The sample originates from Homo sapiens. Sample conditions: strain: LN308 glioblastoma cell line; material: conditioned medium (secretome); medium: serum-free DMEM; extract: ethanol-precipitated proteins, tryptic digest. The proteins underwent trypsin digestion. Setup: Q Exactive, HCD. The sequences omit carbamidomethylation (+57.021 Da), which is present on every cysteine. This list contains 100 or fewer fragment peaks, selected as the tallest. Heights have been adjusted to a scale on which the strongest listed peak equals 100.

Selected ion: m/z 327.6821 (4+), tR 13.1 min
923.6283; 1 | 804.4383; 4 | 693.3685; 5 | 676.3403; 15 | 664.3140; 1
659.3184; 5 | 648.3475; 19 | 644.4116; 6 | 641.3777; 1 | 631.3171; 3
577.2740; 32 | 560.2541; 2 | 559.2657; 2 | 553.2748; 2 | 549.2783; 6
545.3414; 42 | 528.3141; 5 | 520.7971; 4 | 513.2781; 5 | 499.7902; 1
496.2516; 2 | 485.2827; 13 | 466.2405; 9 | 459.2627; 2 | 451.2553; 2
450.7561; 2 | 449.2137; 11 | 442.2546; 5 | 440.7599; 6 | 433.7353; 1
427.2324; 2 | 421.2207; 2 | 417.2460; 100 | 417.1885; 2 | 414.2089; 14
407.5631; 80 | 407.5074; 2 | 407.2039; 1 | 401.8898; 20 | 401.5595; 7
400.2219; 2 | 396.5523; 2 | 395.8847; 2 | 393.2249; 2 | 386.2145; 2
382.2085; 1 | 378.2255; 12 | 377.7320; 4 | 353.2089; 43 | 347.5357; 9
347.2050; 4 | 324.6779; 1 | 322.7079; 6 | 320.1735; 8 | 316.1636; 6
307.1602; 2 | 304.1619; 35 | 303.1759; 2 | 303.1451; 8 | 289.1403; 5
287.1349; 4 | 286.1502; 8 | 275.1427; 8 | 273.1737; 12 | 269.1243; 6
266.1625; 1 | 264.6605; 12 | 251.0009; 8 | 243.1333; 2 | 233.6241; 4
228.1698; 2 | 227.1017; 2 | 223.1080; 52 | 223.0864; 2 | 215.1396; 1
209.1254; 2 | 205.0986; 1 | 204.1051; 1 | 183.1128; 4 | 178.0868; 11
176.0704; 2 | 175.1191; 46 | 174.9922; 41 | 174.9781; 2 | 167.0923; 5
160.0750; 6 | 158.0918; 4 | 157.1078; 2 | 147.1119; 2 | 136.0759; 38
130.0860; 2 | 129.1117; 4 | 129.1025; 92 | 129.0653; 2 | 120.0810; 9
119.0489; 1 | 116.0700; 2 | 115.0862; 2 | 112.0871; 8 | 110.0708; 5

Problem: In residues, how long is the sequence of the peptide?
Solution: Residue count: 10.

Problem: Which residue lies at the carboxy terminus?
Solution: Arginine, written R.

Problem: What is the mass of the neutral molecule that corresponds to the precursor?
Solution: Neutral mass: 1306.699 Da; formula: (m/z − 1.00728) × 4.

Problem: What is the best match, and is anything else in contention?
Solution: SYREQVKIER
Match probability: 0.99

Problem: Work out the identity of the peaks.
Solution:
- 112.0871: imm R-NH3
- 136.0759: imm Y
- 157.1078: y1-H2O
- 158.0918: y1-NH3
- 175.1191: y1
- 204.1051: b3²⁺
- 209.1254: y3²⁺
- 215.1396: internal IE-CO
- 223.1080: a2
- 228.1698: internal VK
- 243.1333: internal IE
- 264.6605: y4-NH3²⁺
- 273.1737: y4²⁺
- 286.1502: y2-H2O
- 287.1349: y2-NH3
- 304.1619: y2
- 320.1735: internal YR
- 322.7079: y5²⁺
- 353.2089: y8³⁺
- 377.7320: y6-H2O²⁺
- 378.2255: y6-NH3²⁺
- 400.2219: y3-NH3
- 407.2039: b3
- 407.5631: y9³⁺
- 414.2089: internal REQ
- 417.2460: y3
- 442.2546: y7-H2O²⁺
- 449.2137: internal YRE
- 451.2553: y7²⁺
- 513.2781: internal REQV
- 520.7971: y8-NH3²⁺
- 528.3141: y4-NH3
- 545.3414: y4
- 577.2740: internal YREQ
- 644.4116: y5

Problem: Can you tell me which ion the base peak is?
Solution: The peak at m/z 417.2460 is the ion y3, which here means the last 3 residues (IER), charge 1+.

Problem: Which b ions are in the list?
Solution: b3.